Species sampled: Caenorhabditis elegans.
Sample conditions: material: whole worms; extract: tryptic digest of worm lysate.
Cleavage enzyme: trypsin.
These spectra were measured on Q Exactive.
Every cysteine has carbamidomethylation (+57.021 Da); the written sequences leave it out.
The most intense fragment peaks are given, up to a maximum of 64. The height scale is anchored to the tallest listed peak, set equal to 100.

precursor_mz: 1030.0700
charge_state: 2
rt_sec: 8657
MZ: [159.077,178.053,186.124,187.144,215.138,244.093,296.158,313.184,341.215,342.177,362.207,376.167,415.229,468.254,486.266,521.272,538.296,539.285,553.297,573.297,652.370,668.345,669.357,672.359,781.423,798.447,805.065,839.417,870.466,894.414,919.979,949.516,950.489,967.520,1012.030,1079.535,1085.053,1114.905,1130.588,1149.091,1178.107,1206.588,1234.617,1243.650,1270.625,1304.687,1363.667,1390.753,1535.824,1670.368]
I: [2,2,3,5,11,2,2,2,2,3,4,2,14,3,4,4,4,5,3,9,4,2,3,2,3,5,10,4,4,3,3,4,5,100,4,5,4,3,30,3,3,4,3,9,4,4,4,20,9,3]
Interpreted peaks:
  415.229 y4
  486.266 y5 +A
  573.297 y6 +S
  672.359 y7 +V
  870.466 y9 +PT
  967.520 y10 +P
  1130.588 y11 +Y
  215.138 b2 +TI
  186.124 y2-H2O
  949.516 y10-H2O
  950.489 y10-NH3
  538.296 b6-H2O
  539.285 b6-NH3
  652.370 b7-NH3
  798.447 b8-H2O
  187.144 a2
  159.077 internal SA
  296.158 internal PPT
  341.215 internal ILN
  342.177 internal LNGG
  521.272 internal FLYP
  553.297 internal PPTVSA
What it could be: {"TILNGGIFLYPPTVSAPNGK": 0.99}
Monoisotopic mass: 2058.1150 Da | Mass error: +5.1 ppm | Matched intensity: 64% | Backbone bonds with an ion: 8 of 19 | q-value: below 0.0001 | Source protein: Fructose-1,6-bisphosphatase isozyme 2 (fbp-1, G5EBJ7) | Location: 260-279 | Observed mass: 2058.125 Da